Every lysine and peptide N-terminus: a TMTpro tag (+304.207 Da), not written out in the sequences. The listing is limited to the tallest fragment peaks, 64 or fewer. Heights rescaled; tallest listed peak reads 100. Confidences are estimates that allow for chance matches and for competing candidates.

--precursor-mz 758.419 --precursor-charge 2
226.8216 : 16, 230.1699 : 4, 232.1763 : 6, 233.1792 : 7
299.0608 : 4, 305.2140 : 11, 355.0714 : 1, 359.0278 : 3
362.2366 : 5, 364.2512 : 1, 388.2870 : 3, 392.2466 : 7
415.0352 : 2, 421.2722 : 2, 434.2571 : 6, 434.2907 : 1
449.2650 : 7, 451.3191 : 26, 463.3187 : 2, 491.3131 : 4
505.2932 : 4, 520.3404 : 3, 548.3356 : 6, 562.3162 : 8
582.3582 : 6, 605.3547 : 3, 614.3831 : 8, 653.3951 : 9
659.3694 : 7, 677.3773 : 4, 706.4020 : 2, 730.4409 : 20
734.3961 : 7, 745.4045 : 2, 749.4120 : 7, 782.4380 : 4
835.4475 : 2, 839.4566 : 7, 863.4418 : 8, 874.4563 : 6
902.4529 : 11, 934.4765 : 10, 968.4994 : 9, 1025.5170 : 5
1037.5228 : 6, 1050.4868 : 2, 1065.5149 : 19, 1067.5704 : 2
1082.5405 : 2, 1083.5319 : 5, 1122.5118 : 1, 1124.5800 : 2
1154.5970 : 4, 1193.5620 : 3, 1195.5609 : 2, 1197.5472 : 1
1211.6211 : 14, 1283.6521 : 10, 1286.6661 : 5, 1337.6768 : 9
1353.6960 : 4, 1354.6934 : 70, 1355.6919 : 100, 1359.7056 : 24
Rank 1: SVNEEAMK
Confidence in the match: high, 99%
Modified residues: only the fixed ones
Molecular formula: C52[13C]14H112N12[15N]4O21S
Backbone bonds with an ion: 7 of 7
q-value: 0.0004
Precursor neutral mass: 1514.823 Da
Residues whose order the peaks leave open: none
Ion assignments: 451.3191 is y1 | 582.3582 is y2 | 653.3951 is y3 | 782.4380 is y4 | 1025.5170 is y6 | 1124.5800 is y7 | 392.2466 is b1 | 491.3131 is b2 | 605.3547 is b3 | 734.3961 is b4 | 863.4418 is b5 | 934.4765 is b6 | 1065.5149 is b7 | 434.2907 is y1-NH3 | 364.2512 is a1 | 463.3187 is a2 | 706.4020 is a4 | 835.4475 is a5 | 1037.5228 is a7 | 749.4120 is precursor-H2O++ | 305.2140 is tag ion

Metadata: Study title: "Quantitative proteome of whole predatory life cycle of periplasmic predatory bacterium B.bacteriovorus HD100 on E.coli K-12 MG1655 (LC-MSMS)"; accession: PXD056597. Taxon: Bdellovibrio bacteriovorus HD100. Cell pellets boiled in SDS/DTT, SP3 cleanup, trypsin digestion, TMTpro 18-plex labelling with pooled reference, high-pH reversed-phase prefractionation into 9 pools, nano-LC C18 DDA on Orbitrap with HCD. Sample details: strain: HD100 and K-12 MG1655; material: cell pellet; genotype: wild type; medium: Ca/HEPES buffer. The proteins had been digested by trypsin. Spectra from Orbitrap Fusion Lumos.